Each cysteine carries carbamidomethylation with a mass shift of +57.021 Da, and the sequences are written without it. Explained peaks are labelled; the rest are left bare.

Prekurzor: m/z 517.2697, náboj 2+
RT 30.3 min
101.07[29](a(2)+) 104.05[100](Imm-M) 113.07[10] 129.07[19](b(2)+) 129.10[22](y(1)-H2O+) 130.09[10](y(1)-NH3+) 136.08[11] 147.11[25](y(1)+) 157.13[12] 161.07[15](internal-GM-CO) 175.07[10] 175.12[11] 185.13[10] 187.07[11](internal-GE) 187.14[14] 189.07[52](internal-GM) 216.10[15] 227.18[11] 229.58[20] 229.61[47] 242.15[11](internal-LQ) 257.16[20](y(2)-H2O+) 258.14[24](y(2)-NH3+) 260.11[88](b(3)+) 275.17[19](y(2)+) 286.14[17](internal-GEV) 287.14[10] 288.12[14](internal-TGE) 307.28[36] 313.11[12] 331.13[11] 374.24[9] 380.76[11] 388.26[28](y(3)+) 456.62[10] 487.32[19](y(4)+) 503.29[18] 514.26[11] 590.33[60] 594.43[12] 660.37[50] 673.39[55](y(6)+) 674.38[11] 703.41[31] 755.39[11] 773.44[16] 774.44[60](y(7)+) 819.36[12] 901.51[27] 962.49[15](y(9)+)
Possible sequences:
- AGMTGEVLQK (0.99)
Backbone bonds with an ion: 8 of 9; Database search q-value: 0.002; Order not shown by the fragments: G5-E6

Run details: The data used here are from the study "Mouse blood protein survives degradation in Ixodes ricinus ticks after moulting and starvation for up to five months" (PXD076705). The origin of the sample is Ixodes ricinus. The study asks whether mouse blood proteins taken up by Ixodes ricinus larvae persist through moulting into nymphs and during later starvation, which is relevant to alpha-Gal sensitisation by ticks. Larvae were fed on mice and moulted into nymphs, and pooled nymphs were analysed at 0, 10 and 20 weeks of starvation. Unfed larvae served as the negative control. Recorded for this sample: material: whole tick protein extract (pooled ticks). The peptides result from digestion with trypsin. Tandem mass spectra were obtained on Q Exactive HF by means of HCD fragmentation.